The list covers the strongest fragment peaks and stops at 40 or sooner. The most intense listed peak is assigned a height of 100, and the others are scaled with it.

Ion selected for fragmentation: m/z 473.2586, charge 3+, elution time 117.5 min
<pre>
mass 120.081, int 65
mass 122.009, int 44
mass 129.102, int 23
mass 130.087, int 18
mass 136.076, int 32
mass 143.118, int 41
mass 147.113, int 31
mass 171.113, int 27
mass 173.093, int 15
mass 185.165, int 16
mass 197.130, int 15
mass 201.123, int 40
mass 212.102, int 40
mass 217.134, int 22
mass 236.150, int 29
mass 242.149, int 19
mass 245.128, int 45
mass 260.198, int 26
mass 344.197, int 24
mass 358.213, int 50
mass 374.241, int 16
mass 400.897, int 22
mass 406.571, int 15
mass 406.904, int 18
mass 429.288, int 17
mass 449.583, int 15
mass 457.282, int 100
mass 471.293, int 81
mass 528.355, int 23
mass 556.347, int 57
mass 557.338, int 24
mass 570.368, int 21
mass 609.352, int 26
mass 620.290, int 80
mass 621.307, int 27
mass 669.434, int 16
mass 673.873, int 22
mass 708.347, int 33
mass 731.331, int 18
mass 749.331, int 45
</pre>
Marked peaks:
m/z 147.113: y1 +K
m/z 260.198: y2 +L
m/z 374.241: y3 +N
m/z 471.293: y4 +P
m/z 236.150: y4++
m/z 620.290: y5 +C(+45.99)
m/z 749.331: y6 +E
m/z 197.130: b2 +VP
m/z 344.197: b3 +F
m/z 457.282: b4 +L
m/z 556.347: b5 +V
m/z 669.434: b6 +L
m/z 129.102: y1-H2O
m/z 130.087: y1-NH3
m/z 731.331: y6-H2O
m/z 429.288: a4
m/z 528.355: a5
m/z 212.102: int. PN
m/z 217.134: int. PF-CO
m/z 245.128: int. PF
m/z 358.213: int. PFL
m/z 570.368: int. PFLVL
m/z 120.081: imm. F
Best hit: VPFLVLEC(+45.99)PNLK (very strong, 99%)
Calculated mass: 1416.7509 Da
Intensity explained: 66%
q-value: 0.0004
Neutral mass: 1416.754 Da
Order not fixed by the main ion series: V1-P2

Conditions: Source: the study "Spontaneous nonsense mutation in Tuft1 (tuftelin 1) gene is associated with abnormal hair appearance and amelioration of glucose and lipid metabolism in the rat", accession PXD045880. organism=Rattus norvegicus. Recorded for this sample: strain: BXH6 recombinant inbred; material: liver; genotype: wild type. Digestion was done with trypsin. The peptide ions were fragmented by HCD; the mass spectrometer was Orbitrap Exploris 480.